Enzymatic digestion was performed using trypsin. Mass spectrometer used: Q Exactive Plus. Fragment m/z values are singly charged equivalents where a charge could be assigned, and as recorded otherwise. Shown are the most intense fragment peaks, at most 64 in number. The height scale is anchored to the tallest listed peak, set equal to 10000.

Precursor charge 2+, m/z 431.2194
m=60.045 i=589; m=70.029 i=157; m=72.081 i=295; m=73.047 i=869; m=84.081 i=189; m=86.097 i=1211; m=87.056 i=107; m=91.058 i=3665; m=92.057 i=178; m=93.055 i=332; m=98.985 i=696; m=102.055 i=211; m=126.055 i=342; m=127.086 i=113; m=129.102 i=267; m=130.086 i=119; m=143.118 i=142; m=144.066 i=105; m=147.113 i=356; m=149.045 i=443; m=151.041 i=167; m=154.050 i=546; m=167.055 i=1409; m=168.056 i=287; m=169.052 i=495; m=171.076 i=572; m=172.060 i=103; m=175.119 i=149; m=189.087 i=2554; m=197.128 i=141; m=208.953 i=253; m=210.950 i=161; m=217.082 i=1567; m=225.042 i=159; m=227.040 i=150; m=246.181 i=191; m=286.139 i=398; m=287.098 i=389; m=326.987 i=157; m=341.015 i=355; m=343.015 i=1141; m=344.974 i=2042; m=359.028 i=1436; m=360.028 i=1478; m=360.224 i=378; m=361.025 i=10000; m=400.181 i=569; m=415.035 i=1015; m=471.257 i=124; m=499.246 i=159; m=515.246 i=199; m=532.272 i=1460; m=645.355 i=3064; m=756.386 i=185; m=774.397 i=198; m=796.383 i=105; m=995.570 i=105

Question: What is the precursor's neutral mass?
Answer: 860.424 Da, i.e. (m/z − 1.00728) × 2.

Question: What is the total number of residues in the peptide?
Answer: The peptide has 7 residues.

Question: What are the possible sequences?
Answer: SEID[Carbamidomethyl]NVK
Confidence: 90%

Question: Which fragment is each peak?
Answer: 645.355 [y5] | 189.087 [a2] | 217.082 [b2] | 532.272 [y4] | 86.097 [immonium L/I] | 60.045 [a1] | 400.181 [internal ID[Carbamidomethyl]N] | 360.224 [y3] | 147.113 [y1] | 72.081 [immonium V] | 129.102 [y1-H2O] | 102.055 [immonium E] | 515.246 [y4-NH3] | 774.397 [y6] | 246.181 [y2] | 84.081 [immonium K-NH3] | 756.386 [y6-H2O] | 499.246 [internal ID[Carbamidomethyl]NV] | 130.086 [y1-NH3] | 87.056 [immonium N]

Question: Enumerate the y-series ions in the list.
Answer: y1, y2, y3, y4, y5 and y6.

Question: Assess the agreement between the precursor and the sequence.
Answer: The calculated value is m/z 431.2193, and the resulting error is +0.3 ppm.